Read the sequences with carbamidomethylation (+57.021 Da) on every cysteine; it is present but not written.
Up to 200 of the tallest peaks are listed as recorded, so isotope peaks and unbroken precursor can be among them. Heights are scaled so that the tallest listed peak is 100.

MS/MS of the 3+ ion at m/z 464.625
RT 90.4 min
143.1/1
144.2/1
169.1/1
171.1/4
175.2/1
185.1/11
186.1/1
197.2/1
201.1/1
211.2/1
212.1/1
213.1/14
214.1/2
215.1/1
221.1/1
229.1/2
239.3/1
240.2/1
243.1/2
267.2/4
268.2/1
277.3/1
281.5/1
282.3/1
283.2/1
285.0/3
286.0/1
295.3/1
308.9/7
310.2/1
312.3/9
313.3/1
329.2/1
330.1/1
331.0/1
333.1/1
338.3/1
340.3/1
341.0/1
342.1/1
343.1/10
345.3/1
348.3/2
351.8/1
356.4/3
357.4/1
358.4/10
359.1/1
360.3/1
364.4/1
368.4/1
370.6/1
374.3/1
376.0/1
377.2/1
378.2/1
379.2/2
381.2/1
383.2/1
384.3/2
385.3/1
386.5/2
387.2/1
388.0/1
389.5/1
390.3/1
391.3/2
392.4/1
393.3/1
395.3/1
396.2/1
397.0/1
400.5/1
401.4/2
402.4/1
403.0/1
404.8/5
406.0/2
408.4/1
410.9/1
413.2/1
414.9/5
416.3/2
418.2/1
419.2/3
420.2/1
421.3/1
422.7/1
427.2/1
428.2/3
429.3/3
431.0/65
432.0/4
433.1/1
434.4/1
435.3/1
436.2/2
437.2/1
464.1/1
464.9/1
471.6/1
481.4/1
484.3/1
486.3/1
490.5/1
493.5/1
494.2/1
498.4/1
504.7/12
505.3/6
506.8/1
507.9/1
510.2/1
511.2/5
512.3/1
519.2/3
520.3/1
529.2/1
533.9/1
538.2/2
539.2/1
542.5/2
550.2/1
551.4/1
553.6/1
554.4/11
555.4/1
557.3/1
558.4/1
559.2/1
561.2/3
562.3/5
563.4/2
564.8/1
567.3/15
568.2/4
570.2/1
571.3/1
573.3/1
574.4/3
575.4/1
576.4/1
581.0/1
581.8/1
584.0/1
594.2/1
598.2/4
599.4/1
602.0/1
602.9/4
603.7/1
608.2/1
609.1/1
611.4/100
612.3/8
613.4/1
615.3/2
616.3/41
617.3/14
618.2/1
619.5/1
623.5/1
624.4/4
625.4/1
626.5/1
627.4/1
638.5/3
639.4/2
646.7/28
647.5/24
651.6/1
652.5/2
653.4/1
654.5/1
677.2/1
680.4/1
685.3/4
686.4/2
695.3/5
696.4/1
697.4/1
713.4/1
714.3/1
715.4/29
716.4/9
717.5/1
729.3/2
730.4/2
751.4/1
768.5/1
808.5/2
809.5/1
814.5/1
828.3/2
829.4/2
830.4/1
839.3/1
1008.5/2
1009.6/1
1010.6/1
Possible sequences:
* VANVSLLALYK[+8.0142]GK[+8.0142] - 99%
Modifications: a heavy SILAC label on K11 and a heavy SILAC label on K13; Molecular formula: C52[13C]12H110N12[15N]4O17; Explained intensity: 30%; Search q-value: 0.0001; Protein match: Small ribosomal subunit protein uS12 (RPS23, P62266); Species: Homo sapiens; Residues whose order the peaks leave open: S5-L6, Y10-K13
Assigned peaks: {"171.1": "b2", "267.2": "b3-18", "404.8": "y7(2+)", "504.7": "y9(2+)", "511.2": "y4", "512.3": "y4+i", "554.4": "y10(2+)", "567.3": "b6-17", "568.2": "b6-17+i", "611.4": "y11(2+)", "624.4": "y5", "625.4": "y5+i", "646.7": "y12(2+)", "695.3": "y6", "696.4": "y6+i", "808.5": "y7", "809.5": "y7+i"}

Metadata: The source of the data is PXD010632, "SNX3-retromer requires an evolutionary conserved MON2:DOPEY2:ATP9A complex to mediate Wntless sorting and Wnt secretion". Material from Homo sapiens was analysed. Experimental condition: strain: RPE-1; material: cell lysate; extract: GFP nanotrap immunoprecipitation; silac channels: GFP (light), GFP-SNX3 (medium), GFP-SNX12 (heavy). Proteins were subjected to digestion with trypsin. Fragmentation: CID; instrument: LTQ Orbitrap Velos. Fragment tolerance: 0.5 m/z.